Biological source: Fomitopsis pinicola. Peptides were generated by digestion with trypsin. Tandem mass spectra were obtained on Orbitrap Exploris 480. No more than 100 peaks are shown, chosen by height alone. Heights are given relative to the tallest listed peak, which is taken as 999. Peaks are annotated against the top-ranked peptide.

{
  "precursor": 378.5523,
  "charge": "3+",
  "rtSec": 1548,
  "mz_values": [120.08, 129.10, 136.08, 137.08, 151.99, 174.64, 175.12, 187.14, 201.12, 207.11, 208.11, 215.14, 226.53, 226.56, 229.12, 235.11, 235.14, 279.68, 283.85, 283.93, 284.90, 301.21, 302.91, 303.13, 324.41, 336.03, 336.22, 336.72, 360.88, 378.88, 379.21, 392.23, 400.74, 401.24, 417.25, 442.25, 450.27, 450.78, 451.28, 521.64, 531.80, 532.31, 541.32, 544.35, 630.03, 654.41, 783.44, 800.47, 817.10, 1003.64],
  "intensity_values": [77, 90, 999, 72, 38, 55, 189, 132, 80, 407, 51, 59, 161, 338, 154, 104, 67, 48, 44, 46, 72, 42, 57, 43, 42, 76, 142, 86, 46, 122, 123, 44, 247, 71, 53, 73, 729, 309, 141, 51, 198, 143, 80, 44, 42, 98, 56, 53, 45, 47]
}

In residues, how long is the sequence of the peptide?
Length: 9 residues.

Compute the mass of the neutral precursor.
Result 1132.635 Da; calc: (m/z − 1.00728) × 3.

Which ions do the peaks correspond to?
175.12 y1 +R, 279.68 y4++ +VQR, 336.22 y5++ +L, 800.47 y6 +E, 400.74 y6++, 450.27 y7++ +V, 531.80 y8++ +Y, 235.11 b2 +AY, 442.25 y3-NH3, 541.32 y4-NH3, 654.41 y5-NH3, 783.44 y6-NH3, 392.23 y6-NH3++, 207.11 a2, 201.12 internal VE-CO, 229.12 internal VE, 136.08 immonium Y, 137.08 immonium Y M+1, 208.11 a2 M+1, 336.72 y5++ M+1, 401.24 y6++ M+1, 450.78 y7++ M+1, 451.28 y7++ M+2, 532.31 y8++ M+1

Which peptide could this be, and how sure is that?
AYVELVQRR
Probability: 99%